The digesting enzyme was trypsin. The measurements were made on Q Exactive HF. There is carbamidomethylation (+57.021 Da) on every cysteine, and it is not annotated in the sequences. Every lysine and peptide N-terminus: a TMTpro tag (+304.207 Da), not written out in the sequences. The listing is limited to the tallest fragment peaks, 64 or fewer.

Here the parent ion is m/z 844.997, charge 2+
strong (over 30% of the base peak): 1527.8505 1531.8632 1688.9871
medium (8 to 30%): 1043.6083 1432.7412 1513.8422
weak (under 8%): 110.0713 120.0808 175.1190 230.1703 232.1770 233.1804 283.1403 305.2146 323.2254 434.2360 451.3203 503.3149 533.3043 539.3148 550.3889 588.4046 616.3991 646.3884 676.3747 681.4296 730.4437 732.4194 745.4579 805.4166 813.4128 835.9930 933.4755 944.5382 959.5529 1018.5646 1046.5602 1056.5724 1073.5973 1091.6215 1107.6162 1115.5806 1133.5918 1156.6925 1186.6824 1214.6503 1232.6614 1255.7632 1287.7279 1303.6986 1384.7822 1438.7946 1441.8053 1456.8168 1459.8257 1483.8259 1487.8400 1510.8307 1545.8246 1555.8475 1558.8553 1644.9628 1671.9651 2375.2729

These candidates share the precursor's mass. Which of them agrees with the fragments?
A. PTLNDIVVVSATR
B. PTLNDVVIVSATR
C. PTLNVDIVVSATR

B, i.e. PTLNDVVIVSATR.

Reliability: 0.99
Identified fragments: 175.1190 y1 +R, 434.2360 y4 +SAT, 533.3043 y5 +V, 646.3884 y6 +I, 745.4579 y7 +V, 959.5529 y9 +DV, 1073.5973 y10 +N, 1186.6824 y11 +L, 1287.7279 y12 +T, 503.3149 b2 +PT, 616.3991 b3 +L, 730.4437 b4 +N, 944.5382 b6 +DV, 1043.6083 b7 +V, 1156.6925 b8 +I, 1255.7632 b9 +V, 1056.5724 y10-NH3, 588.4046 a3, 835.9930 p-H2O²⁺, 1688.9871 p, 305.2146 whole tag